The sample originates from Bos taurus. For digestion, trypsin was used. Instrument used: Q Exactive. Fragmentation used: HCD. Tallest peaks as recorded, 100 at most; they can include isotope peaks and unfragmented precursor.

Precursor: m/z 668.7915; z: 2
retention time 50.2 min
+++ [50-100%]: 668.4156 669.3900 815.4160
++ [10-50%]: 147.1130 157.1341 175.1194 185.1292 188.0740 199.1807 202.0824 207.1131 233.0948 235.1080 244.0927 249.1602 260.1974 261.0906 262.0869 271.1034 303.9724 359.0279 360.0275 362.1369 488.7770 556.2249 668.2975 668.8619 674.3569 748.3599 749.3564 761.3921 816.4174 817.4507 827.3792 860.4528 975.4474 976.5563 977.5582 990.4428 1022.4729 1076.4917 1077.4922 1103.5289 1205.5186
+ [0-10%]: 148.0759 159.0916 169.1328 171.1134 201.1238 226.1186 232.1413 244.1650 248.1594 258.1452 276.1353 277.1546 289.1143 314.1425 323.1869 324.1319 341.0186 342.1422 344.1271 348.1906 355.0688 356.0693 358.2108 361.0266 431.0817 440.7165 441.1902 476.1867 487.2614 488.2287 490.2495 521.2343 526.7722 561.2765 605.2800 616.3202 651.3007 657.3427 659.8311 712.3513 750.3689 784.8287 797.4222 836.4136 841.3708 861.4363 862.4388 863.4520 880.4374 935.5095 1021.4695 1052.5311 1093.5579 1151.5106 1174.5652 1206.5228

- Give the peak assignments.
  147.1130,y1 +K
260.1974,y2 +L
490.2495,y4 +DD
605.2800,y5 +D
815.4160,y7 +PL
975.4474,y8 +C(+57.02)
488.2287,y8^2+
1076.4917,y9 +T
1205.5186,y10 +E
261.0906,b2 +ME
362.1369,b3 +T
344.1271,b3-18
233.0948,a2
556.2249,internal PLDDD
816.4174,y7 M+1
1077.4922,y9 M+1
1206.5228,y10 M+1

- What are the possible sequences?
  - METC(+57.02)PLDDDLK, confident, 99%
Likely also present: YALYDATYETK, 2+, precursor 669.32. Ions: b2 235.1080, y2 248.1594, b3 348.1906, y6 712.3513, y7 827.3792, y8 990.4428, y9 1103.5289, y10 1174.5652